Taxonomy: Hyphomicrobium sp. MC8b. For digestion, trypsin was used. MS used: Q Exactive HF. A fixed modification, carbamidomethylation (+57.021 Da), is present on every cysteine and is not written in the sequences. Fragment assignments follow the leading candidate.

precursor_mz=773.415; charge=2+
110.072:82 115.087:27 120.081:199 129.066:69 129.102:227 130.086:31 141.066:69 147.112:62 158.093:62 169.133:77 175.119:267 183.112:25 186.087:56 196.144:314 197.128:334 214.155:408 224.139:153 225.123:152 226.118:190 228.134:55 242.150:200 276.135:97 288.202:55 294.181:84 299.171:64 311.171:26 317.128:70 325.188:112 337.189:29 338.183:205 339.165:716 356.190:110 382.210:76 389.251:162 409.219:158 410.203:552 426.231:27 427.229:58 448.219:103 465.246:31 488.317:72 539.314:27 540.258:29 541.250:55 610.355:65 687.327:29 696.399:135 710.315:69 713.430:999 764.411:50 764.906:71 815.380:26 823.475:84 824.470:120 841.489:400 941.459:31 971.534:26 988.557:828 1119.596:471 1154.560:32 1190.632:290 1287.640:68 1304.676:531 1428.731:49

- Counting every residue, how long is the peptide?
  Its length is 13 residues.

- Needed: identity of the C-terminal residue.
  Residue: arginine (R).

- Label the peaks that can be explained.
  y1 +R (175.119), y2 +L (288.202), y3 +T (389.251), y4 +V (488.317), y6 +PQ (713.430), y7 +Q (841.489), y8 +F (988.557), y9 +M (1119.596), y10 +A (1190.632), y11 +N (1304.676), b2 +QL (242.150), b3 +N (356.190), b4 +A (427.229), y1-NH3 (158.093), y6-NH3 (696.399), y7-H2O (823.475), y8-NH3 (971.534), y11-NH3 (1287.640), b2-H2O (224.139), b2-NH3 (225.123), b3-H2O (338.183), b3-NH3 (339.165), b4-H2O (409.219), b4-NH3 (410.203), b5-H2O (540.258), b6-H2O (687.327), b7-H2O (815.380), a2 (214.155), p-H2O 2+ (764.411), p-NH3 2+ (764.906), int(NA) (186.087), int(QP) (226.118), int(LN) (228.134), int(FQ) (276.135), int(LNA) (299.171), int(NAM) (317.128), int(PQV) (325.188), int(PQVT) (426.231), int(PQVTL) (539.314), immonium F (120.081)

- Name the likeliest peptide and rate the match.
  QLNAMFQPQVTLR
Estimated probability: 0.99
Alternatives: nothing close

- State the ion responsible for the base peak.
  Assignment for m/z 713.430: y6, i.e. the last 6 residues (PQVTLR), charge 1+.